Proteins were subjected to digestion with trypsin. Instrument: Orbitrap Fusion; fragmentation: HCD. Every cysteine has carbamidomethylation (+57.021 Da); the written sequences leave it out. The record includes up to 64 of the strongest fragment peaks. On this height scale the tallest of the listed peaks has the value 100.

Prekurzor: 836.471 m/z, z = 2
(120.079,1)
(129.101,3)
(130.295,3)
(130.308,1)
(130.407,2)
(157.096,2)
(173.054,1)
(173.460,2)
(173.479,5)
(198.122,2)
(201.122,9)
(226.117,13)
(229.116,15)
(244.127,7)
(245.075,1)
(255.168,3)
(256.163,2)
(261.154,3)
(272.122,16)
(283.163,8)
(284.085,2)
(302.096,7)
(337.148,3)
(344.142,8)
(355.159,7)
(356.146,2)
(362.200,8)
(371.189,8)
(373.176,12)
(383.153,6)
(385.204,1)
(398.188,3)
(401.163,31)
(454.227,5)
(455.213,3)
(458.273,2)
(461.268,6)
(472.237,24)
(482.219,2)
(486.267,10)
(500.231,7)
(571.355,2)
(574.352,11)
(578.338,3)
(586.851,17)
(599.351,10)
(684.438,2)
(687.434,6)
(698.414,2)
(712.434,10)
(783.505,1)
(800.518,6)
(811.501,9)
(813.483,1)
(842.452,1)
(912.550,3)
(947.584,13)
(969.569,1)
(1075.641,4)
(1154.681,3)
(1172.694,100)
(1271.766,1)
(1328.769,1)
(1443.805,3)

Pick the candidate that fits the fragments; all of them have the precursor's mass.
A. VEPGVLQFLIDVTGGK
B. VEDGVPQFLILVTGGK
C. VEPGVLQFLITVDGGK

Candidate B. Matched b and y ion counts: 5 for A, 16 for B and 3 for C.

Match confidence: high, 99%
Assigned peaks:
m/z 120.08: immonium F
m/z 129.10: y1-H2O+
m/z 157.10: internal GV
m/z 173.05: internal DG
m/z 198.12: internal PQ-CO
m/z 201.12: a2+
m/z 226.12: internal PQ
m/z 229.12: b2+
m/z 244.13: y3-NH3+
m/z 245.08: internal ED
m/z 261.15: y3+
m/z 272.12: internal DGV
m/z 284.09: internal EDG-H2O
m/z 302.10: internal EDG
m/z 344.14: b3+
m/z 362.20: y4+
m/z 383.15: b4-H2O+
m/z 401.16: b4+
m/z 461.27: y5+
m/z 472.24: a5+
m/z 482.22: b5-H2O+
m/z 486.27: internal PQFL
m/z 500.23: b5+
m/z 574.35: y6+
m/z 578.34: y11-NH3++
m/z 586.85: y11++
m/z 599.35: internal PQFLI
m/z 687.43: y7+
m/z 712.43: internal PQFLIL
m/z 800.52: y8+
m/z 947.58: y9+
m/z 1075.64: y10+
m/z 1154.68: y11-H2O+
m/z 1172.69: y11+
m/z 1271.77: y12+
m/z 1443.81: y14+